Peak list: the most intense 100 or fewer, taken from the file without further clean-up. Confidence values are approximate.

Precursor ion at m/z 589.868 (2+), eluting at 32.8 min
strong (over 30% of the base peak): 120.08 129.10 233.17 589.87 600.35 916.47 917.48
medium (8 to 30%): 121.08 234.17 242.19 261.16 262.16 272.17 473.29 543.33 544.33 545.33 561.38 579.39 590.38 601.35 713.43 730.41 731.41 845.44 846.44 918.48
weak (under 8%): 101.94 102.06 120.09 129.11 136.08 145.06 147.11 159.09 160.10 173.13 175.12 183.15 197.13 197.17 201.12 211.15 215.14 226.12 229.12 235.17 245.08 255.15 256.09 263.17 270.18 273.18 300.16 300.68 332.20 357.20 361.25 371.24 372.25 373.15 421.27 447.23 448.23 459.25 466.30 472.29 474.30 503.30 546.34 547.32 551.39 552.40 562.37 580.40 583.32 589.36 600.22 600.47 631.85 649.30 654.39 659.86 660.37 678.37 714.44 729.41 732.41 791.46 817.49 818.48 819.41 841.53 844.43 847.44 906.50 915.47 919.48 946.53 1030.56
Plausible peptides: {"[Gln->pyro-Glu]-QLLKLPGGTIR": 0.95}
Formula: C54H95N15O14
Theoretical neutral mass: 1177.7183 Da
Share of listed intensity explained: 28%
Bonds covered: 5 of 10
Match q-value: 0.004
Observed mass: 1177.721 Da
Interpreted peaks:
| m/z | ion |
|---|---|
| 129.11 | imm. R |
| 175.12 | y1 |
| 197.13 | a2 |
| 300.68 | y6²⁺ |
| 371.24 | y3-H2O |
| 421.27 | y8²⁺ |
| 466.30 | b4 |
| 503.30 | y5 |
| 551.39 | a5 |
| 552.40 | a5 isotope |
| 561.38 | b5-H2O |
| 579.39 | b5 |
| 583.32 | y6-NH3 |
| 589.87 | parent²⁺ |
| 600.35 | y6 |
| 601.35 | y6 isotope |
| 713.43 | y7 |
| 841.53 | y8 |
Another precursor seems to contribute: FLADWATVPR [z=2] - b2 261.16, y2 272.17, b3 332.20, b4 447.23, y4 472.29, y5 543.33, y6 729.41, y7 844.43, y8 915.47

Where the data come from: The sample comes from Desulfofundulus sp. TPOSR. Recorded for this sample: strain: TPOSR (DSM 110707); genome: GCF_011393055.1; material: cells; treatment: lactate (20 mM) as electron donor; time: mid-exponential phase. Proteins were subjected to digestion with trypsin. Instrument: Orbitrap Exploris 480 (fragmentation by HCD).